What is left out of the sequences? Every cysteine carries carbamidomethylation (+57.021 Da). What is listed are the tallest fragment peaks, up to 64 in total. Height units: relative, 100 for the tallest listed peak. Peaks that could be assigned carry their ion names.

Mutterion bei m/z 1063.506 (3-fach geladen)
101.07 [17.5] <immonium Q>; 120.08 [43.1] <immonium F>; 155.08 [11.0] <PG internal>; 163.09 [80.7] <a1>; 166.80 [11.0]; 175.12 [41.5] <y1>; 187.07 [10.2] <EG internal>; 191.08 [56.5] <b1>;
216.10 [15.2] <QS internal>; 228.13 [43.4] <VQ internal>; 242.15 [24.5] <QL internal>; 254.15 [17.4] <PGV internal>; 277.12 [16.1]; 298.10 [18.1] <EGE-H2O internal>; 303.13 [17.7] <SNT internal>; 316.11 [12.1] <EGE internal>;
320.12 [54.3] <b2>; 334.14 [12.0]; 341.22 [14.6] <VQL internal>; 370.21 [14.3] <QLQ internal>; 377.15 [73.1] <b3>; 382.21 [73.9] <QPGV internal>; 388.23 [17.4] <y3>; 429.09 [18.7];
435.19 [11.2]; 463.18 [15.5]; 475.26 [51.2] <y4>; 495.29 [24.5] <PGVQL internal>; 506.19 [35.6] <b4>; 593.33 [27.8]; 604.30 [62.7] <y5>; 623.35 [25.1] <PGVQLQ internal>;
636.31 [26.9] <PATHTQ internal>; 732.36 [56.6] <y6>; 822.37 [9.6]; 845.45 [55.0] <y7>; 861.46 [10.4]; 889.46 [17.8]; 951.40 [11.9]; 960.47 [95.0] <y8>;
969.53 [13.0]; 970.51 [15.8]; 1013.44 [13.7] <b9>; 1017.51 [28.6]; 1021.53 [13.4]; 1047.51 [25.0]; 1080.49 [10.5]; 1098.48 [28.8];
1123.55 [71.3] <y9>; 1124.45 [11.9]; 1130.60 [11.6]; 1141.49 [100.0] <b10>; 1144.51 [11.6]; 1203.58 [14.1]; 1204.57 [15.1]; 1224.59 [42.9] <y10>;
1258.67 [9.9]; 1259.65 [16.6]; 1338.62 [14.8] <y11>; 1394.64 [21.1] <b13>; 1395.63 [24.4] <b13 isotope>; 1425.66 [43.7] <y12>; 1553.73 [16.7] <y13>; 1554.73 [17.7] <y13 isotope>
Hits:
1. [+43.0058]-FEGEPATHTQPGVQLQSNTYDLQESNVR [99%]
PTMs: carbamylation on the N-terminus
Elemental formula: C135H206N40O50
Explained intensity: 79%
Backbone bonds with an ion: 19 of 27
Protein: Septin-6 (SEPTIN6, Q14141)
Protein positions: 67-94
Precursor neutral mass: 3187.496 Da
Stretches of unproven order: P5-T9, P11-V13, Q14-L15, N26-V27

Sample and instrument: Organism of origin: Homo sapiens. Conditions of this sample: clinical group: histologically normal; time: adult; material: CD4+ T cells; extract: basic reversed-phase peptide fractionation; method: basic reversed-phase fractionation, LTQ Orbitrap Velos; fraction: 15. Digestion was done with trypsin. Fragmentation method: HCD.